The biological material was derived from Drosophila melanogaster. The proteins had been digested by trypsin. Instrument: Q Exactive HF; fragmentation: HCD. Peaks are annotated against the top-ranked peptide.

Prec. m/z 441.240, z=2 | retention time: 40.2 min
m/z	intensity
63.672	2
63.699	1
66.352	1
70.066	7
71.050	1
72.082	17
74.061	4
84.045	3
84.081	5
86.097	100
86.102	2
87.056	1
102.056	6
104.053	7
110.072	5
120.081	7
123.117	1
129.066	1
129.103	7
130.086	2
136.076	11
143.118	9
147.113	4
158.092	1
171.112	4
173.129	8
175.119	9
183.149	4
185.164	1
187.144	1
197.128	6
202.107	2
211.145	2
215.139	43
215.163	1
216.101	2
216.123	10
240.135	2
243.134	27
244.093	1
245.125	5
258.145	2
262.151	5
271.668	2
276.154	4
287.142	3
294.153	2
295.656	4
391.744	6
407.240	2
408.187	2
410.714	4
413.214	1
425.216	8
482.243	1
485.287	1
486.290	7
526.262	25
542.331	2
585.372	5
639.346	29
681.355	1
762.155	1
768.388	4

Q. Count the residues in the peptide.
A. A total of 7 residues.

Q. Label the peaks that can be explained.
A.
ion	m/z
y1	175.119
y2	262.151
y3	425.216
y4	526.262
y5	639.346
y6	768.388
b2	243.134
y1-NH3	158.092
y2-NH3	245.125
y3-NH3	408.187
a2	215.139
Imm-T	74.061
Imm-E-H2O	84.045
Imm-L/I	86.097
Imm-E	102.056
Imm-Y	136.076

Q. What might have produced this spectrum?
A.
- LEITYSR 99%

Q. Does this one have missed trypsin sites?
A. It has none.